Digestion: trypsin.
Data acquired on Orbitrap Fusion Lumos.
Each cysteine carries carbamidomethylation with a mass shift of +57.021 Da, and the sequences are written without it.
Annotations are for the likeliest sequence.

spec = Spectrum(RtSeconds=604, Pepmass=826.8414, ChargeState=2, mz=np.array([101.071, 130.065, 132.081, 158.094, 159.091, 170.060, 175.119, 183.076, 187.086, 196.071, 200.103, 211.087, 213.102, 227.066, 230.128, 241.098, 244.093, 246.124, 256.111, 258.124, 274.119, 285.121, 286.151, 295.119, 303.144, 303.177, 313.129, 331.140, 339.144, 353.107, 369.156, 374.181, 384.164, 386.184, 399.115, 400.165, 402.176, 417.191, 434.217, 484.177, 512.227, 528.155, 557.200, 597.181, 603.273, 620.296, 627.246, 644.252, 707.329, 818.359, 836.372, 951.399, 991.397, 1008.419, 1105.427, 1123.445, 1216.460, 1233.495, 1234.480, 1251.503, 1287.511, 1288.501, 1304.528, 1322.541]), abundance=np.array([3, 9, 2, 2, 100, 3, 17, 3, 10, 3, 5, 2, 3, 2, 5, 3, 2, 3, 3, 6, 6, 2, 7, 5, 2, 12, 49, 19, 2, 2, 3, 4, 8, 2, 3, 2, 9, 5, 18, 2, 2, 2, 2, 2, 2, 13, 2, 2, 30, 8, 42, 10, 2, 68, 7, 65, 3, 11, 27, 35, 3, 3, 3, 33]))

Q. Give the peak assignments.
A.
mz,ion
175.119,y(1)
303.177,y(2)
434.217,y(3)
620.296,y(4)
707.329,y(5)
836.372,y(6)
951.399,y(7)
1008.419,y(8)
1123.445,y(9)
1251.503,y(10)
1322.541,y(11)
331.140,b(3)
402.176,b(4)
158.094,y(1)-NH3
286.151,y(2)-NH3
417.191,y(3)-NH3
603.273,y(4)-NH3
818.359,y(6)-H2O
991.397,y(8)-NH3
1105.427,y(9)-H2O
1233.495,y(10)-H2O
1234.480,y(10)-NH3
1304.528,y(11)-H2O
313.129,b(3)-H2O
384.164,b(4)-H2O
512.227,b(5)-H2O
627.246,b(6)-H2O
303.144,a(3)
374.181,a(4)
200.103,internal-AQ
230.128,internal-WA-CO
244.093,internal-QD
246.124,internal-SW-CO
258.124,internal-WA
274.119,internal-SW
386.184,internal-WAQ
101.071,Imm-Q
159.091,Imm-W

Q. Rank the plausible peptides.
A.
1. GSWAQDGDESWMQR (0.99)